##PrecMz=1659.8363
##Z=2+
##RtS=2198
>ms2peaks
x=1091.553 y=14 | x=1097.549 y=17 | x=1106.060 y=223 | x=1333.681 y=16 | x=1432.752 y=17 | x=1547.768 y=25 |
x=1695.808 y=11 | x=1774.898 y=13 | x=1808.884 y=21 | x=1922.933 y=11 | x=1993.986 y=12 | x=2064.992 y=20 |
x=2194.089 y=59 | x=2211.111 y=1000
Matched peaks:
- b16, 1808.884
- b19, 2064.992
- y20-17(2+), 1091.553
- b18, 1993.986
- b15, 1695.808
- b17, 1922.933
Candidates:
1. LGEHNIDVLEGNEQFINAAKIITHPNFNGN (tentative, 60%)

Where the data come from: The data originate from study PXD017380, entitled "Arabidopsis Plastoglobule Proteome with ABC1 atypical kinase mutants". Taxonomy: Arabidopsis thaliana. Recorded for this sample: strain: Col-0; time: 2.5 weeks growth; medium: soil, 16 hour photoperiod. Proteolytic enzyme: trypsin. Run on Q Exactive.